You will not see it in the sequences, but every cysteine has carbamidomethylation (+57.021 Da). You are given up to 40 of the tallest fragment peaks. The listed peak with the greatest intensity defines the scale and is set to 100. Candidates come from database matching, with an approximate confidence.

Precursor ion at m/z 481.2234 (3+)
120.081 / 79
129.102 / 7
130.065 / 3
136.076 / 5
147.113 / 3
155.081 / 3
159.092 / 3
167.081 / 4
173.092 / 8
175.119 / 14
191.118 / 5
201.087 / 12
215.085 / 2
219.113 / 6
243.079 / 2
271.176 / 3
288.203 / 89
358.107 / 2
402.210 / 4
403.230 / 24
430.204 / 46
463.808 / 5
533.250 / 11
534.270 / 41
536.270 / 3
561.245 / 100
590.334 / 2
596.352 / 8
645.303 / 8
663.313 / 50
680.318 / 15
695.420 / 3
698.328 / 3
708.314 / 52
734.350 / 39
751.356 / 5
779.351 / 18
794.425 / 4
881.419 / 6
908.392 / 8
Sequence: RGSEMFAEMDLR
Reliability: confident, 99%
PTMs: none; Theoretical neutral mass: 1440.6490 Da; Error: -0.4 ppm; Cleavages seen: 8 of 11; Order not shown by the fragments: R1-E4
Peak identities:
561.245	b5
288.203	y2
120.081	imm F
708.314	b6
663.313	y5
430.204	b4
534.270	y4
734.350	y6
403.230	y3
779.351	b7
680.318	a6
175.119	y1
201.087	internal AE
533.250	a5
173.092	internal AE-CO
645.303	y5-H2O
908.392	b8
881.419	y7
219.113	internal FA
751.356	a7
191.118	internal FA-CO
402.210	a4
271.176	y2-NH3

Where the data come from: The sample was taken from Homo sapiens. The fragments were produced by HCD.